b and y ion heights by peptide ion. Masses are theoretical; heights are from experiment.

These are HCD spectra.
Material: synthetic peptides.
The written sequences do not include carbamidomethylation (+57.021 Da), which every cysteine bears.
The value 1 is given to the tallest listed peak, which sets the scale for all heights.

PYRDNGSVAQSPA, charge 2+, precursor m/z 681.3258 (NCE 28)
187.108 → 1.000 <y(2)>, 274.140 → 0.370 <y(3)>, 395.678 → 0.020 <b(7)++>, 402.198 → 0.040 <y(4)>, 417.224 → 0.020 <b(3)>, 445.212 → 0.050 <b(8)++>, 473.235 → 0.030 <y(5)>, 480.730 → 0.060 <b(9)++>, 532.251 → 0.030 <b(4)>, 544.760 → 0.220 <b(10)++>,
588.276 → 0.260 <b(11)++>, 636.802 → 0.030 <b(12)++>, 703.316 → 0.010 <b(6)>, 790.348 → 0.050 <b(7)>, 889.416 → 0.180 <b(8)>, 960.453 → 0.200 <b(9)>, 1088.512 → 0.340 <b(10)>, 1175.544 → 0.500 <b(11)>

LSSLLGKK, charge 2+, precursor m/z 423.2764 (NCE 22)
147.113 → 0.100 <y(1)>, 201.123 → 0.480 <b(2)>, 288.155 → 0.030 <b(3)>, 323.218 → 0.160 <y(6)++>, 332.229 → 0.190 <y(3)>, 366.734 → 0.190 <y(7)++>, 401.239 → 0.030 <b(4)>, 445.313 → 0.200 <y(4)>, 514.324 → 0.050 <b(5)>, 558.397 → 0.130 <y(5)>,
645.429 → 1.000 <y(6)>, 699.440 → 0.060 <b(7)>, 732.461 → 0.860 <y(7)>

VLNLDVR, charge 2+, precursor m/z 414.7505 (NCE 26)
175.119 → 0.030 <y(1)>, 213.160 → 0.200 <b(2)>, 274.187 → 0.370 <y(2)>, 327.203 → 0.040 <b(3)>, 365.216 → 0.030 <y(6)++>, 389.214 → 0.080 <y(3)>, 502.298 → 0.110 <y(4)>, 616.341 → 1.000 <y(5)>, 729.425 → 0.240 <y(6)>

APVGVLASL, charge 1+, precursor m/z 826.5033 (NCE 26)
169.097 → 0.040 <b(2)>, 219.134 → 0.030 <y(2)>, 268.166 → 0.050 <b(3)>, 290.171 → 0.040 <y(3)>, 325.187 → 0.150 <b(4)>, 403.255 → 0.050 <y(4)>, 424.255 → 0.780 <b(5)>, 502.324 → 0.030 <y(5)>, 537.340 → 1.000 <b(6)>, 559.345 → 0.090 <y(6)>,
608.377 → 0.960 <b(7)>, 658.413 → 0.030 <y(7)>, 695.409 → 0.340 <b(8)>, 755.466 → 0.080 <y(8)>